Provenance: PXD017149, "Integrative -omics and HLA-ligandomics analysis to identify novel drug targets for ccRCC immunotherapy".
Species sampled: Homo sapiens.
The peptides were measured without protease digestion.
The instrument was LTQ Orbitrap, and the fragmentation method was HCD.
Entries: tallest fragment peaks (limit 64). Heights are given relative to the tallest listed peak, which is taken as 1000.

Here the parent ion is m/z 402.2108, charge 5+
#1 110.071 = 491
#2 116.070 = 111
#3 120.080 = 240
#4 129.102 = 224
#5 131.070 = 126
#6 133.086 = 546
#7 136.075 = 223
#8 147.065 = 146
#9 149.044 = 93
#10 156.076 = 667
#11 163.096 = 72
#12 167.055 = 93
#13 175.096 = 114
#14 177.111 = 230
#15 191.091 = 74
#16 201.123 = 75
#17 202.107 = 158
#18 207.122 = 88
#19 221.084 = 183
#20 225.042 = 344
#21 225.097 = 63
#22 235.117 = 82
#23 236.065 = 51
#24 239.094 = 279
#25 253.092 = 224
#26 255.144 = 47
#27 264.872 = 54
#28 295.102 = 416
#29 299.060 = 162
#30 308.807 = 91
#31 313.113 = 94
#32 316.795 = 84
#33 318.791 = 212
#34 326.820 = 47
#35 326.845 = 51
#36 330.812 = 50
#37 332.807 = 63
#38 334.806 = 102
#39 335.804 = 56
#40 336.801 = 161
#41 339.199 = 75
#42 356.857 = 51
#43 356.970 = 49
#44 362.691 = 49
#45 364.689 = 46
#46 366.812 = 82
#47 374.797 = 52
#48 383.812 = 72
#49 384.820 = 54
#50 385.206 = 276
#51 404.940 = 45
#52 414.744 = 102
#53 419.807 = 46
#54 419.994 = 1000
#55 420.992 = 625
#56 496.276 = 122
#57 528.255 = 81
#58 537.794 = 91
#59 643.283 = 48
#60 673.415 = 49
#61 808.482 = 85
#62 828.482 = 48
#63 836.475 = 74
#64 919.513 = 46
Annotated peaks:
156.076,y1 +H
255.144,y2 +V
828.482,y7
414.744,y7++
496.276,y8++ +Y
201.123,a2
528.255,internal-DHKF
110.071,H immonium
120.080,F immonium
136.075,Y immonium
Leading candidate: LDHKFDLM[+15.9949]YAKRAFVH
Reliability: 0.90
Competing matches: nothing close
PTMs: oxidation on M8; Formula: C93H139N25O23S; Matched intensity: 21%; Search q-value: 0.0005; Precursor neutral mass: 2006.018 Da